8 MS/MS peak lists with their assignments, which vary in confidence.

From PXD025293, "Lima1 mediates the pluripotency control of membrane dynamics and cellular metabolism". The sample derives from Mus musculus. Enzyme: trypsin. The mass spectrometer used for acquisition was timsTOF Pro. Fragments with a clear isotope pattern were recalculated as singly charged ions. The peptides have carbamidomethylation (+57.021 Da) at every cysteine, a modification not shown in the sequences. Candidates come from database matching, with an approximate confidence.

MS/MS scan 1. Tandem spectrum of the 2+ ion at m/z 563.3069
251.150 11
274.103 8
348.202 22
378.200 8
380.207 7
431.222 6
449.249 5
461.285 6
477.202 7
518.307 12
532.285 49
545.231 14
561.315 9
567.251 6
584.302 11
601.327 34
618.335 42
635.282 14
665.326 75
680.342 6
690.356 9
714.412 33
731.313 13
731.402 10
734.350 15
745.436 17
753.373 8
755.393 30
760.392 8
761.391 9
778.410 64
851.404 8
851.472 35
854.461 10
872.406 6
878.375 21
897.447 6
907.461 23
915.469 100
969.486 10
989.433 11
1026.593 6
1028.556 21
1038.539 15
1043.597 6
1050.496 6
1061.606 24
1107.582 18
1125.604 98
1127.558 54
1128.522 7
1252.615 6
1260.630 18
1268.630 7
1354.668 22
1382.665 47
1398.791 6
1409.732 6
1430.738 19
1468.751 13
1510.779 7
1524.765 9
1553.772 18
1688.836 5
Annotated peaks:
915.469	y8
1125.604	p
665.326	y6
778.410	y7
851.472	y8-64
601.327	y6-64
714.412	y7-64
348.202	b3
1028.556	y9
745.436	b7
518.307	b5
761.391	y7-17
461.285	b4
431.222	y4-64
Top candidate: PLHIGLNM(+15.99)SK, secure
Mods: oxidation on M8
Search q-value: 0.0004

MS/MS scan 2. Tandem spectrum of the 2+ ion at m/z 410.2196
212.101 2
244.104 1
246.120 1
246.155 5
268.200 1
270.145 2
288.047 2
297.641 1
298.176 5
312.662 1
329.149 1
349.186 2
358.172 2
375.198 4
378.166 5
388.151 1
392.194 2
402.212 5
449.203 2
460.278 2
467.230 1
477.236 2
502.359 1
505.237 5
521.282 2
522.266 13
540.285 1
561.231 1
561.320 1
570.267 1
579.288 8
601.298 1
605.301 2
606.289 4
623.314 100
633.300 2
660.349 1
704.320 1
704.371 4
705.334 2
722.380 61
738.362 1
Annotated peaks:
623.314	y5
722.380	y6
522.266	y4
505.237	y4-17
298.176	b3
378.166	int. TFE
246.155	y2
704.371	y6-18
606.289	y5-17
375.198	y3
477.236	int. VTFE
449.203	int. TFEA
358.172	y3-17
605.301	y5-18
Top candidate: PVTFEAR, secure
Mods: none
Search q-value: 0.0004

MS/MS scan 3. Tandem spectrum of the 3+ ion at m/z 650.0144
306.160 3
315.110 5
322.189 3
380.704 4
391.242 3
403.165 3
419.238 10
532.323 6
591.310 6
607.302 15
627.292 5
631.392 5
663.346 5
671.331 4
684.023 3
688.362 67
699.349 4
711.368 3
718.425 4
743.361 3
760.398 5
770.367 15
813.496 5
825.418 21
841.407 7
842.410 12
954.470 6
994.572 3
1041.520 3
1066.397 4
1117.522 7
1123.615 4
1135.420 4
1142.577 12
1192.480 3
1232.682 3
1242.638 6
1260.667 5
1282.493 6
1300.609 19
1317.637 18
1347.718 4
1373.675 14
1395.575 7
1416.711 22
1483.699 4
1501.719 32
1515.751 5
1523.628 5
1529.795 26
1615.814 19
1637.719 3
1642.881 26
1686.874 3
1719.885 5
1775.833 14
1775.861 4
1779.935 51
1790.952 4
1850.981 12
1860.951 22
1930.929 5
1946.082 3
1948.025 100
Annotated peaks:
1948.025	p
688.362	y6
1779.935	y15
1529.795	y13
1642.881	y14
1416.711	y12
825.418	y7
1300.609	y11-17
1317.637	y11
607.302	y10-17^2
1850.981	y16
419.238	b4
1117.522	y9
591.310	y5
532.323	b5
954.470	y8
631.392	b6
1260.667	b11
813.496	b8-18
718.425	b7
1123.615	b10
671.331	y6-17
306.160	b3
322.189	int. AHL
994.572	b9
391.242	a4
1232.682	a11
Top candidate: PAHLIVSLYEHPSISER, secure
Mods: none
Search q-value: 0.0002

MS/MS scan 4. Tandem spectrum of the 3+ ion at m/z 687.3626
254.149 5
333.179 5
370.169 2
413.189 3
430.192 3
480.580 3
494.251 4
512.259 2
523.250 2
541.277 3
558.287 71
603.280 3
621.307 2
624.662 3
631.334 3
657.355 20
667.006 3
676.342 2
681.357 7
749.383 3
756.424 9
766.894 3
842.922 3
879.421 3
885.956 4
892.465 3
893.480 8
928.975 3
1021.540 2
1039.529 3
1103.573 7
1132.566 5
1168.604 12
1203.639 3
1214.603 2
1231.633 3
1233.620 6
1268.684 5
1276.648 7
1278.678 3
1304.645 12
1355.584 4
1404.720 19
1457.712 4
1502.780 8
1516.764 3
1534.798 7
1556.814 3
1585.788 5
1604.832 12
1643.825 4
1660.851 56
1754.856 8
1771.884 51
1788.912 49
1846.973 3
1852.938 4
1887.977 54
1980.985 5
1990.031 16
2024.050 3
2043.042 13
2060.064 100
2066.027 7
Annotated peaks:
2060.064	p
558.287	y5
1660.851	y15
1887.977	y17
1771.884	y16-17
1788.912	y16
657.355	y6
1304.645	b12
1168.604	y10
756.424	y7
893.480	y8
1502.780	b14
1276.648	a12
681.357	p-18^3
254.149	b3-18
333.179	y3
1643.825	y15-17
885.956	y16-18^2
928.975	b17^2
766.894	y13^2
1039.529	b10
413.189	int. FQH
892.465	b9
512.259	int. QHVF
1021.540	y9
Top candidate: ATVQGAQHVFQHVVPQEGK, secure
Mods: none
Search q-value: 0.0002

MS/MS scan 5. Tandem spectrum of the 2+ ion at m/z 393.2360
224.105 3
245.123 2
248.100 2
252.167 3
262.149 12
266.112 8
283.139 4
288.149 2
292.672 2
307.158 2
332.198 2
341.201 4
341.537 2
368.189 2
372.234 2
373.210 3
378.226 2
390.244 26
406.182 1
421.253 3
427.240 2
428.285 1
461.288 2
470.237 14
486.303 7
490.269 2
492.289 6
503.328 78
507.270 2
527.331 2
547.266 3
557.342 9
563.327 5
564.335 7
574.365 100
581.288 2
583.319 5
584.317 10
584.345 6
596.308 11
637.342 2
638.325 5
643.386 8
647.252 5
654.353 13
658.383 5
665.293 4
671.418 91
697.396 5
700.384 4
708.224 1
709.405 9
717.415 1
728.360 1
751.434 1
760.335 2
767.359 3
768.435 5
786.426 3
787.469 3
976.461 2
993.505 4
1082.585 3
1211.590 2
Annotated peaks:
574.365	y5
671.418	y6
503.328	y4
390.244	y3
262.149	y2
557.342	y5-17
266.112	b3-17
486.303	y4-17
283.139	b3
252.167	y4^2
372.234	y3-18
245.123	y2-17
Top candidate: NPALKSR, secure
Mods: none
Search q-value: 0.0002

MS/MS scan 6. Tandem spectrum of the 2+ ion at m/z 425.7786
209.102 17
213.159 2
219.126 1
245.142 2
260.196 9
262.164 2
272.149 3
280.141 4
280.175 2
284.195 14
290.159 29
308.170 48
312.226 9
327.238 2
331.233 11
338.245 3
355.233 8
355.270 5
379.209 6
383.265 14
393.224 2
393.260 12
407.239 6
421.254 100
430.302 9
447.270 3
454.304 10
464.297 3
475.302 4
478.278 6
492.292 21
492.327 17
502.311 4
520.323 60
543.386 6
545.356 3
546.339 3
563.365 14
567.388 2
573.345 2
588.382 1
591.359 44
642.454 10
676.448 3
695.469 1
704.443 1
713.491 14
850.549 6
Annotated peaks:
421.254	b4
520.323	b5
308.170	b3
591.359	b6
290.159	b3-18
209.102	b2
492.327	a5
563.365	a6
284.195	int. AVL
713.491	y7
383.265	int. AVLV
393.260	a4
331.233	y3
642.454	y6
430.302	y4
312.226	int. VLV
260.196	y2
850.549	p
543.386	y5
502.311	b5-18
676.448	a7
573.345	b6-18
213.159	int. VL
280.175	a3
704.443	b7
Top candidate: HAVLVALK, secure
Mods: none
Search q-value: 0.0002

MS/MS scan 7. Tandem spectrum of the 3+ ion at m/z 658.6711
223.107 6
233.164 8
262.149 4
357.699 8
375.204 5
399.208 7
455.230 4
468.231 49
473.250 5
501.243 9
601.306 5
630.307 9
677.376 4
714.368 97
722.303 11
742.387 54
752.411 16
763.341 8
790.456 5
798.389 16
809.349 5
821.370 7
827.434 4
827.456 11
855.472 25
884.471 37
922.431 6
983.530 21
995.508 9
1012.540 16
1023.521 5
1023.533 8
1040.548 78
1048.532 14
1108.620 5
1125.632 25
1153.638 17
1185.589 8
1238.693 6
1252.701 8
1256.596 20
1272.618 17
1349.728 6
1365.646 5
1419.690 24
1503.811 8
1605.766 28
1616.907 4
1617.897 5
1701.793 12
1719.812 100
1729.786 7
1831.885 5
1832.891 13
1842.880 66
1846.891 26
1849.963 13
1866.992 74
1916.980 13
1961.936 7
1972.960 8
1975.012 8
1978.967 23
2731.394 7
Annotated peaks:
1040.548	b9
742.387	b6
1125.632	a10
855.472	b7
983.530	b8
1153.638	b10
722.303	y5
501.243	b4
1252.701	b11
821.370	y6
223.107	a2
1023.521	b9-17
473.250	a4
262.149	y2
Top candidate: SYLHQILQGIVFCH(+15.99)SR, uncertain

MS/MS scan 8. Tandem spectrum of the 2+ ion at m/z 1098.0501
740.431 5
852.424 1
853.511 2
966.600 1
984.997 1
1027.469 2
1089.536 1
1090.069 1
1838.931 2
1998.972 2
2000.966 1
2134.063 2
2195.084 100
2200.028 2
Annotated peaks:
2195.084	p
1998.972	y17
1838.931	y16
1089.536	p-17^2
852.424	b8
Top candidate: PVCPADLVIDHSIQVDFNR, uncertain